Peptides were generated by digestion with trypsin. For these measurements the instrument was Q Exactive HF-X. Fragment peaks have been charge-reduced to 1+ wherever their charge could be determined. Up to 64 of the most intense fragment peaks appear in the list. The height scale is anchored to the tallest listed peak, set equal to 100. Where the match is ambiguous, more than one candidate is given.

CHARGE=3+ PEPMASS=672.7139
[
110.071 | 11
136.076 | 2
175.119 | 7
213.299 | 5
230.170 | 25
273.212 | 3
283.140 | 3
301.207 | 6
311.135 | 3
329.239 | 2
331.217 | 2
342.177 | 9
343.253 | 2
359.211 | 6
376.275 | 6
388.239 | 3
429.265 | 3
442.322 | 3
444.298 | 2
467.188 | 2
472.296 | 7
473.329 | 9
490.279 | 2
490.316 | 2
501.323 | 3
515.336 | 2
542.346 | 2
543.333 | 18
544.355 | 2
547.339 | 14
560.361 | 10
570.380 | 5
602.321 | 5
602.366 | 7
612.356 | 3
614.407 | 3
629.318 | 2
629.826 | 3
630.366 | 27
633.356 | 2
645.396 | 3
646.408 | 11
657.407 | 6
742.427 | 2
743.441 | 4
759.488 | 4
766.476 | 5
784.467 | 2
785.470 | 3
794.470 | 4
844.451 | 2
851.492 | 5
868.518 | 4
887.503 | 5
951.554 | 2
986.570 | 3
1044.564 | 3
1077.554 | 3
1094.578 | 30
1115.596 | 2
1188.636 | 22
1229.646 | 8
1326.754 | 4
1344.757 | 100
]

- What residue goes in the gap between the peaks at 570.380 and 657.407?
  It works out to 87.027, which fits serine (S) (residue mass 87.032).

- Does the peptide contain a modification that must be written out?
  Yes, the peptide has a TMT 6/10/11-plex tag on the N-terminus and a TMT 6/10/11-plex tag on K14.

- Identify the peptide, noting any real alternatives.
  * [+229.1629]-VLQSHGQDYLVGNK[+229.1629] (confident, 99%)

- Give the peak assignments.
  376.275 [y1], 490.316 [y2], 547.339 [y3], 646.408 [y4], 759.488 [y5], 844.451 [y13++], 329.239 [b1], 442.322 [b2], 570.380 [b3], 657.407 [b4], 794.470 [b5], 851.492 [b6], 490.279 [b7++], 1094.578 [b8], 629.318 [b9++], 1077.554 [b8-NH3], 766.476 [a5], 110.071 [H immonium], 136.076 [Y immonium], 230.170 [intact tag]

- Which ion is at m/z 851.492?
  The ion b6 gives the peak at m/z 851.492; it corresponds to the first 6 residues (VLQSHG), charge 1+.

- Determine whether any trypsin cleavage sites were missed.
  None present.